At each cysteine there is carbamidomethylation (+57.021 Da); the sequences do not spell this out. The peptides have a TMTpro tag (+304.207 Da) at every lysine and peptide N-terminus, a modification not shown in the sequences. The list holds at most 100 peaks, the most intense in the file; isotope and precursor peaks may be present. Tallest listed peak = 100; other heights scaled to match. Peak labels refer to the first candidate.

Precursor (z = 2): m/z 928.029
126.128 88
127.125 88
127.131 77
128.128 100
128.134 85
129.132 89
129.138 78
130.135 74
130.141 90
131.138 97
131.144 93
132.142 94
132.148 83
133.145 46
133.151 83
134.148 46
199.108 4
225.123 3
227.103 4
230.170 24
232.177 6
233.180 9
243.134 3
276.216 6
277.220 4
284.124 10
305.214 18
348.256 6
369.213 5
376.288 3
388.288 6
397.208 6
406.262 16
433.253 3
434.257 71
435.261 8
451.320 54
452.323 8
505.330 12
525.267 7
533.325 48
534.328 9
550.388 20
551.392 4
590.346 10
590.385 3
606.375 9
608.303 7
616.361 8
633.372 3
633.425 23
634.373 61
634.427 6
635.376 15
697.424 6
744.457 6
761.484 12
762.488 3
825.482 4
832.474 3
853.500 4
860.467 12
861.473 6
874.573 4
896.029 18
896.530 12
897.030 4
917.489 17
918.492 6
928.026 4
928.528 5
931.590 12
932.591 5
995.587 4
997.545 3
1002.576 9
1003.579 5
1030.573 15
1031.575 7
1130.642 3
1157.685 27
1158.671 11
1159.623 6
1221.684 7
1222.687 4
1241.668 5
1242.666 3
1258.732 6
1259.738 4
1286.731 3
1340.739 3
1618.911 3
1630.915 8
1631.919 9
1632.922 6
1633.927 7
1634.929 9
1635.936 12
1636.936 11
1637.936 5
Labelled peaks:
ion	m/z
reporter ion	126.128
reporter ion	127.125
reporter ion	127.131
reporter ion	128.128
reporter ion	128.134
reporter ion	129.132
reporter ion	129.138
reporter ion	130.135
reporter ion	130.141
reporter ion	131.138
reporter ion	131.144
reporter ion	132.142
reporter ion	132.148
reporter ion	133.145
reporter ion	133.151
reporter ion	134.148
int TP	199.108
int PE	227.103
int PEG	284.124
intact tag	305.214
int PEGL	397.208
a1	406.262
b1	434.257
b1 M+1	435.261
y1	451.320
y1 M+1	452.323
a2	505.330
int PEGLQ	525.267
b2	533.325
b2 M+1	534.328
y2	550.388
y2 M+1	551.392
a3	606.375
b3-18	616.361
y3-64	633.425
b3	634.373
y3-64 M+1	634.427
b3 M+1	635.376
y3	697.424
y4-64	761.484
y4-64 M+1	762.488
y4	825.482
a5	832.474
b5	860.467
b5 M+1	861.473
y5-64	874.573
p-64^2+	896.029
p-64^2+ M+1	896.530
p-64^2+ M+2	897.030
b6	917.489
b6 M+1	918.492
p^2+	928.026
p^2+ M+1	928.528
y6-64	931.590
y6-64 M+1	932.591
y6	995.587
a7	1002.576
a7 M+1	1003.579
b7	1030.573
b7 M+1	1031.575
y8-64	1157.685
y8	1221.684
y8 M+1	1222.687
b9-64	1241.668
b9-64 M+1	1242.666
y9-64	1258.732
y9-64 M+1	1259.738
b10-64	1340.739
Best match: EVTPEGLQM(ox)VK [secure, 99%]
Calculated monoisotopic mass: 1854.0418 Da; Share of listed intensity explained: 90%; Bonds covered: 9 of 10; Protein: Bifunctional phosphoribosylaminoimidazole carboxylase/phosphoribosylaminoimidazole succinocarboxamide synthetase (PAICS, P22234); Protein positions: 236-246; Stretches of unproven order: P4-E5

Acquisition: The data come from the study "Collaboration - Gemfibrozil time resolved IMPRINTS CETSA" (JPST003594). This one is from Homo sapiens. Experimental condition: strain: PC3; fraction: 8. Protease for the digest: trypsin. For these measurements the instrument was Q Exactive and fragmentation was done by HCD.